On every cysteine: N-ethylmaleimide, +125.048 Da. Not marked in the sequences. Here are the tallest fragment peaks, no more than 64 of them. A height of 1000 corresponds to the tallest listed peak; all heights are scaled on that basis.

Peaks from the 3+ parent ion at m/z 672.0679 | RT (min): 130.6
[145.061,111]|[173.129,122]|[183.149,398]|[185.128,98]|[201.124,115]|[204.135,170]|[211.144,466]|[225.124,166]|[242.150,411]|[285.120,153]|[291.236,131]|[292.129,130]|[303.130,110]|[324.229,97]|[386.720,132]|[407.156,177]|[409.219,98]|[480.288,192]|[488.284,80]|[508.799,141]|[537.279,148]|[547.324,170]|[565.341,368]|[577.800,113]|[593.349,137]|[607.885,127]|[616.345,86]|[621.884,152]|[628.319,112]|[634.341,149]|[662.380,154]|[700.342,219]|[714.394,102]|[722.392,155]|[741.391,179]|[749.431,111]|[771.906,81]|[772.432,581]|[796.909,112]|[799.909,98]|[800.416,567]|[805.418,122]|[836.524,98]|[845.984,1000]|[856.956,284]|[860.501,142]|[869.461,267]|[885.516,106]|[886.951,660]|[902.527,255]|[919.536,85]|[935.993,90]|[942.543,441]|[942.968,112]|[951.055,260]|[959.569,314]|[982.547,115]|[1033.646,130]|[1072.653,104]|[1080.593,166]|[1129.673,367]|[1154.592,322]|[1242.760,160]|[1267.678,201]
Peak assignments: 183.149 a2, 204.135 y2, 211.144 b2, 324.229 b3, 386.720 y8^2, 480.288 b9^2, 488.284 y5, 537.279 internal PRPGE, 565.341 b11^2, 616.345 y6, 621.884 b12^2, 772.432 y8, 845.984 y17^2, 860.501 b8, 885.516 y9, 902.527 y18^2, 942.543 y10, 951.055 y19^2, 959.569 b9, 1072.653 b10, 1129.673 b11, 1242.760 b12
Proposed peptides:
1. LPIPRPGEVLGLVGQNGIGK (near certain, 99%)
Molecular formula: C91H156N26O25; Monoisotopic mass: 2013.1735 Da; Error: +4.2 ppm; Bonds covered: 11 of 19; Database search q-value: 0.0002; Neutral mass: 2013.182 Da; Order not shown by the fragments: P4-E8, V13-G14, N16-I18, G19-K20

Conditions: Organism: Drosophila melanogaster. Sample conditions: strain: S2R+; material: cells; silac mix: Hakai knockdown (heavy) vs lacZ control knockdown (light), forward. Proteolytic enzyme: trypsin. Spectra from Q Exactive Plus, fragmentation method HCD.